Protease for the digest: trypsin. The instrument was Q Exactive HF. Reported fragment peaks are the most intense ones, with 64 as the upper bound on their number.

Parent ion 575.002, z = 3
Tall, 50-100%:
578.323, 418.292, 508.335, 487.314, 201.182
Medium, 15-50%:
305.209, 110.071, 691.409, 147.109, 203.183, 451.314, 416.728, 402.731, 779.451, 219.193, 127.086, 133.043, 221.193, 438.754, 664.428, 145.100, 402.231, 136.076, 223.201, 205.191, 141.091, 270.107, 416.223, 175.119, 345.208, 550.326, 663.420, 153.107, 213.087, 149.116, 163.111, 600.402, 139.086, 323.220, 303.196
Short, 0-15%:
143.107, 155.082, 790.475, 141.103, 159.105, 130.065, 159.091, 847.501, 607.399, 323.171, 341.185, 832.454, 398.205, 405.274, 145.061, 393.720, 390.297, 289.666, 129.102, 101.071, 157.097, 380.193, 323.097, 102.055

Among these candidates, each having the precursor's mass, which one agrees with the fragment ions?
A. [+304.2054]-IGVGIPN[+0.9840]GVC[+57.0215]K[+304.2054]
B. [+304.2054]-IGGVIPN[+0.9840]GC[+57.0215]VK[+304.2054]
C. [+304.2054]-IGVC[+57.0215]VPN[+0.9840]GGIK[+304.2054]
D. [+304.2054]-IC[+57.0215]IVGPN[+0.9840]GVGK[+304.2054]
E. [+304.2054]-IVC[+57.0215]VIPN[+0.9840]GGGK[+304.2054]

D - [+304.2054]-IC[+57.0215]IVGPN[+0.9840]GVGK[+304.2054].

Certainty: very strong, 99%
Annotated peaks: imm C(cam) (133.043); internal GPN[+0.9840] (270.107); whole tag (305.209); a1+ (390.297); b1+ (418.292); y6++ (438.754); y1+ (451.314); y2+ (508.335); a2+ (550.326); b2+ (578.323); y3+ (607.399); y4+ (664.428); b3+ (691.409); y5+ (779.451); b4+ (790.475); b5+ (847.501)